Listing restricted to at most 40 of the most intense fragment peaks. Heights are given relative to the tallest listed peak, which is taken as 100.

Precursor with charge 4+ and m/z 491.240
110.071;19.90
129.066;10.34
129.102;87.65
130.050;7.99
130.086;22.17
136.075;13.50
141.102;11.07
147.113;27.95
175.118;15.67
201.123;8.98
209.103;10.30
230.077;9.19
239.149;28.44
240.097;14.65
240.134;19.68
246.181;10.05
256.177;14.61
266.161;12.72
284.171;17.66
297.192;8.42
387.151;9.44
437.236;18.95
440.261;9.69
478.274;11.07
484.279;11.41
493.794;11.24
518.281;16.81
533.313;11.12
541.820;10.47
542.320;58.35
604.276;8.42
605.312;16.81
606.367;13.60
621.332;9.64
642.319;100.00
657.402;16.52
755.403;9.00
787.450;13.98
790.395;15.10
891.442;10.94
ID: VRPSSDLNN(+0.98)STGQSPHHK
Reliability: 50%
Next best: VRPSSDLN(+0.98)NSTGQSPHHK, probability 45%
Too few site-determining ions to place the modification firmly.
Ion assignments (first sequence): 110.07 -> imm. H, 129.10 -> y1-H2O, 130.09 -> y1-NH3, 147.11 -> y1, 230.08 -> internal NN(+0.98), 239.15 -> b2-NH3, 256.18 -> b2, 266.16 -> y2-H2O, 284.17 -> y2, 387.15 -> internal PSSD, 440.26 -> b4, 518.28 -> y4, 604.28 -> y11 2+, 605.31 -> y5, 642.32 -> b6, 755.40 -> b7, 790.40 -> y7, 891.44 -> y8

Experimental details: The sample comes from Homo sapiens. Experimental condition: clinical group: histologically normal; time: adult; material: frontal cortex; extract: basic reversed-phase peptide fractionation; method: basic reversed-phase fractionation, LTQ Orbitrap Elite; fraction: 07. Enzyme: trypsin. Fragmentation method: HCD.